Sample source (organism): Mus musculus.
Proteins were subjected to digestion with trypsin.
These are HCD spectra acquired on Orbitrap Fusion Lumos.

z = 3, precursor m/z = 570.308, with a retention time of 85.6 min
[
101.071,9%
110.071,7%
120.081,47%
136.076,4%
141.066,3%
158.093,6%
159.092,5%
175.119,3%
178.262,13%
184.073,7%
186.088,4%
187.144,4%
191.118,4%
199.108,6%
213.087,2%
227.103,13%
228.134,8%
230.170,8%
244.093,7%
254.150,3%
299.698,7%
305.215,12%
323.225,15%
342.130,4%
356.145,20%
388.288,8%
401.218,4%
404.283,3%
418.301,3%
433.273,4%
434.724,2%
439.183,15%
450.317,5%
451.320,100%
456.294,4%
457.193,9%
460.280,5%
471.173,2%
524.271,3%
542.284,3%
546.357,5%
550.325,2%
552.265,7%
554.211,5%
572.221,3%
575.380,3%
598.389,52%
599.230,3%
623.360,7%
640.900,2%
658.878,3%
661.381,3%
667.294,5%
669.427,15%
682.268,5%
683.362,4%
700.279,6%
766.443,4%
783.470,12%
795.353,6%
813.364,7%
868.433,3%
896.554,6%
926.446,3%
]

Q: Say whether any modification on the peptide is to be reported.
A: Yes, record a TMTpro tag on K13.

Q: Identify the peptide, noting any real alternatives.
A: GADPEETILNAFK[+304.2071], confident, 99%

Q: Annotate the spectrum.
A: 451.320 -> y1, 598.389 -> y2, 299.698 -> y2(2+), 669.427 -> y3, 783.470 -> y4, 896.554 -> y5, 244.093 -> b3, 599.230 -> b6, 700.279 -> b7, 813.364 -> b8, 926.446 -> b9, 766.443 -> y4-NH3, 682.268 -> b7-H2O, 795.353 -> b8-H2O, 101.071 -> a2, 158.093 -> internal NA-CO, 186.088 -> internal NA, 199.108 -> internal PE-CO, 213.087 -> internal DP, 227.103 -> internal PE, 228.134 -> internal LN, 342.130 -> internal DPE, 356.145 -> internal PEE, 457.193 -> internal PEET, 471.173 -> internal DPEE, 683.362 -> internal PEETIL, 120.081 -> Imm-F, 305.215 -> tag ion